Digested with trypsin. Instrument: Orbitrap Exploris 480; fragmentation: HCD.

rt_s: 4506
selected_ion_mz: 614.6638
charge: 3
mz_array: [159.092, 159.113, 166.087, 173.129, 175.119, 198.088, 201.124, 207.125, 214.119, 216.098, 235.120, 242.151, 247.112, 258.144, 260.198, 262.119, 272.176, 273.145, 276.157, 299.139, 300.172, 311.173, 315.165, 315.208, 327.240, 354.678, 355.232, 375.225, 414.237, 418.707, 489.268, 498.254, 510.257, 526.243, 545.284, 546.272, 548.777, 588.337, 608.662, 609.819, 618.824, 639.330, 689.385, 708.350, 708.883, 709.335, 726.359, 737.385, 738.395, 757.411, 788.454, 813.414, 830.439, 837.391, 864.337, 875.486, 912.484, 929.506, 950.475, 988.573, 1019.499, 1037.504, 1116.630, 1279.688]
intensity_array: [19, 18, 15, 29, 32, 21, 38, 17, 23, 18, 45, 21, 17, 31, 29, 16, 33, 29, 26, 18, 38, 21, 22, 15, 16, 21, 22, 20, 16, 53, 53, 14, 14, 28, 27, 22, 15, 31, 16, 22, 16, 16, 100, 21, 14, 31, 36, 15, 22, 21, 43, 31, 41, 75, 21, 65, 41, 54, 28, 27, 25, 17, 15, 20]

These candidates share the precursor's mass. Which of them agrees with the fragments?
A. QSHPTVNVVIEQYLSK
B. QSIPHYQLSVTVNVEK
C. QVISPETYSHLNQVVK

(B)

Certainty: confident, 99%
Fragment annotation: 173.129 = internal SI-CO, 198.088 = b2-H2O, 201.124 = internal SI, 207.125 = internal PH-CO, 214.119 = internal VN, 216.098 = b2, 235.120 = internal PH, 242.151 = internal QL, 258.144 = y2-H2O, 273.145 = b5-H2O++, 276.157 = y2, 311.173 = b3-H2O, 315.165 = internal TVN, 354.678 = b6-H2O++, 375.225 = y3, 414.237 = internal VTVN, 418.707 = b7-H2O++, 489.268 = y4, 526.243 = internal PHYQ, 545.284 = b5-H2O, 546.272 = b5-NH3, 588.337 = y5, 608.662 = parent-H2O+++, 618.824 = b11-H2O++, 639.330 = internal PHYQL, 689.385 = y6, 708.350 = b6-H2O, 708.883 = y12++, 709.335 = b6-NH3, 726.359 = b6, 757.411 = y13++, 788.454 = y7, 837.391 = b7-NH3, 875.486 = y8, 950.475 = b8-NH3, 988.573 = y9, 1037.504 = b9-NH3, 1116.630 = y10, 1279.688 = y11